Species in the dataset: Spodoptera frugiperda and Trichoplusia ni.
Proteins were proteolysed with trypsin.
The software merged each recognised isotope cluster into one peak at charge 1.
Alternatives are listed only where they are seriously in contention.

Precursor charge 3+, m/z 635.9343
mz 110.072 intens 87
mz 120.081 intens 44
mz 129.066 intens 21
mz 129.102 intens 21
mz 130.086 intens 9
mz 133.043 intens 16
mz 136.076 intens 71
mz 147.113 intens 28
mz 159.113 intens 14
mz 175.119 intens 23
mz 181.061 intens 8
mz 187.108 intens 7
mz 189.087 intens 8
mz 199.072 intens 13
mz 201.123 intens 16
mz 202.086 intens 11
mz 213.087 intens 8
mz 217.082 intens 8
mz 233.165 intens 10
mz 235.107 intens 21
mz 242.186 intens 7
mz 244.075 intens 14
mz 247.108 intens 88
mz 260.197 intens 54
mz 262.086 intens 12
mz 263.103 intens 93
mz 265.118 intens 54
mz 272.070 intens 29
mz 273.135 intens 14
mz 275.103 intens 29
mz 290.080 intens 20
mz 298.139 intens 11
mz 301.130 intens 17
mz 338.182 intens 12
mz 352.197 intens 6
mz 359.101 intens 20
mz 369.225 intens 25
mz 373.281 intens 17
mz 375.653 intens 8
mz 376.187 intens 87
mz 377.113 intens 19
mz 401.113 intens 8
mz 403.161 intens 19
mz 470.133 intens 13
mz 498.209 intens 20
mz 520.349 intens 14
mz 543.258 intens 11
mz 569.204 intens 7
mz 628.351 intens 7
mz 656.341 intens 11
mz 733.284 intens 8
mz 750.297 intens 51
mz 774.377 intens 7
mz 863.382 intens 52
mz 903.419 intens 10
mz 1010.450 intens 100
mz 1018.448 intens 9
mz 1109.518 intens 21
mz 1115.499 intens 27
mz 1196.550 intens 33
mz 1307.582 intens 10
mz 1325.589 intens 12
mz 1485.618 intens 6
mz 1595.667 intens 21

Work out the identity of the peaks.
y7 (1010.450); internal FLD (376.187); H immonium (110.072); Y immonium (136.076); a2 (265.118); y6 (863.382); y5 (750.297); F immonium (120.081); y9 (1196.550); b2-H2O (275.103); internal C(cam)E-H2O (272.070); y1 (175.119); y8 (1109.518); y12-H2O (1595.667); internal C(cam)ES-H2O (359.101); y3 (498.209); internal C(cam)E (290.080); internal C(cam)ES (377.113); b3-H2O (403.161); C(cam) immonium (133.043); internal SV-CO (159.113); internal ES-H2O (199.072); internal C(cam)E-CO (262.086); y10 (1325.589); y2 (338.182); y10-H2O (1307.582); internal ES (217.082); internal ES-CO (189.087); y5^2 (375.653); internal SV (187.108); y11 (1485.618)

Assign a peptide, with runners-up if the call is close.
EYQC(cam)ESVFLDHC(cam)YR - confident, 99%